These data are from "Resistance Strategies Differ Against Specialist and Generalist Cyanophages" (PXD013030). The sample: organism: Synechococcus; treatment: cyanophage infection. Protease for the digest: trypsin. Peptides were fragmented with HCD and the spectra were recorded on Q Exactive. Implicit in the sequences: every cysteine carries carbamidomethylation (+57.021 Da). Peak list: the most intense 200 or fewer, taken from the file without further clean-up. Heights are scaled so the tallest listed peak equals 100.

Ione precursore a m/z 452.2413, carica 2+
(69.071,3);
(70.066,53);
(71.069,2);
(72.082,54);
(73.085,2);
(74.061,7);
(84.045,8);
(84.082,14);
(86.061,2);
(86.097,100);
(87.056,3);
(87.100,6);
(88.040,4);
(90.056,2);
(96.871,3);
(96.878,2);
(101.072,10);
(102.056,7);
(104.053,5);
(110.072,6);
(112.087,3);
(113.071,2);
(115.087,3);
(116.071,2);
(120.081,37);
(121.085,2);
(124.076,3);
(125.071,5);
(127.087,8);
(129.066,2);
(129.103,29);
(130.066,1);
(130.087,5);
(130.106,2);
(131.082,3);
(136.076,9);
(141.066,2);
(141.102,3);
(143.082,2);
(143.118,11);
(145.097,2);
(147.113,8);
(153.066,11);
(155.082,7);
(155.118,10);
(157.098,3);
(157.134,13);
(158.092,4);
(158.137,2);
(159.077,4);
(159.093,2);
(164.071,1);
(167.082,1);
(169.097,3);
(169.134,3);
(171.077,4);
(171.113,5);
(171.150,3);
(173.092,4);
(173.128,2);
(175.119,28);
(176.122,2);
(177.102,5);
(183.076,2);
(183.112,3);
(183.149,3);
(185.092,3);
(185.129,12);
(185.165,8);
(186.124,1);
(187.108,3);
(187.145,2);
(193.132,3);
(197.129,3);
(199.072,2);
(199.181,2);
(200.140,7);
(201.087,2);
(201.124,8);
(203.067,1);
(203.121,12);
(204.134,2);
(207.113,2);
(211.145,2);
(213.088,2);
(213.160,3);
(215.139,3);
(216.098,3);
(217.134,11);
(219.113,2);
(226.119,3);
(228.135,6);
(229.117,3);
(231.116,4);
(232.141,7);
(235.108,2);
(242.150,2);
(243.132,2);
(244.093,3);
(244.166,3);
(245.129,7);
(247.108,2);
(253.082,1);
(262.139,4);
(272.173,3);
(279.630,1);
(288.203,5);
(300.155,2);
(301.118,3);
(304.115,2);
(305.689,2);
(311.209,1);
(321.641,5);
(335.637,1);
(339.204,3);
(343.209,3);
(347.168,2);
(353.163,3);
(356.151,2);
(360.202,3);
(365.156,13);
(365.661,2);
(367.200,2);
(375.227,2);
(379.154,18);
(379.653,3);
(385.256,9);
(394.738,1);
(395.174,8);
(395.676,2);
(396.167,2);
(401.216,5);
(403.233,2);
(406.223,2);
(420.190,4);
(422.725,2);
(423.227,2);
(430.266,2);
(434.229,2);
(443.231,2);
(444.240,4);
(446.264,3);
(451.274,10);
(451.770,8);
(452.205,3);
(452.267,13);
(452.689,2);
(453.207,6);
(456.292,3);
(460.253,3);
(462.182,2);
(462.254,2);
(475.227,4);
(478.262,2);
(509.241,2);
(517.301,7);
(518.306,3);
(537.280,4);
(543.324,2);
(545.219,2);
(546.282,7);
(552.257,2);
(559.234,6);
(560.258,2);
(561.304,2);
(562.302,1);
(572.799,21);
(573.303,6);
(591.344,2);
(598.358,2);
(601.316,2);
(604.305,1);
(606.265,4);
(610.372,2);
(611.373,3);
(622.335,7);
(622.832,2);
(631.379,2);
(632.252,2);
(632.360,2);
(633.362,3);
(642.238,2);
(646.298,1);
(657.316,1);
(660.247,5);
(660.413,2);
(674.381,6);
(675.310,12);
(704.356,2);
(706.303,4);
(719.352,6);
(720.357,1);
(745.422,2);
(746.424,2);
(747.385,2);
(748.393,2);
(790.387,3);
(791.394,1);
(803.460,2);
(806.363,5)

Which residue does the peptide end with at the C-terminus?
R, arginine.

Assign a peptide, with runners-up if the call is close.
IALMQDGR
Confidence: high, 99%
Not ruled out: none found

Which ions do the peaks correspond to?
imm Q-NH3 = 84.045, imm L/I = 86.097, imm L/I isotope = 87.100, imm D = 88.040, imm Q = 101.072, imm M = 104.053, imm R-NH3 = 112.087, a2+ = 157.134, y1-NH3+ = 158.092, a2+ isotope = 158.137, y1+ = 175.119, y1+ isotope = 176.122, b2+ = 185.129, y2+ = 232.141, y3+ = 347.168, precursor-H2O++ = 443.231, y4+ = 475.227, y5+ = 606.265, y6+ = 719.352, y6+ isotope = 720.357, y7+ = 790.387, y7+ isotope = 791.394

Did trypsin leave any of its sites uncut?
No site was missed.

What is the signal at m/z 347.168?
m/z 347.168 corresponds to y3+, i.e. the last 3 residues (DGR), charge 1+.

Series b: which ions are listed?
b2.

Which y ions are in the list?
y1, y2, y3, y4, y5, y6 and y7.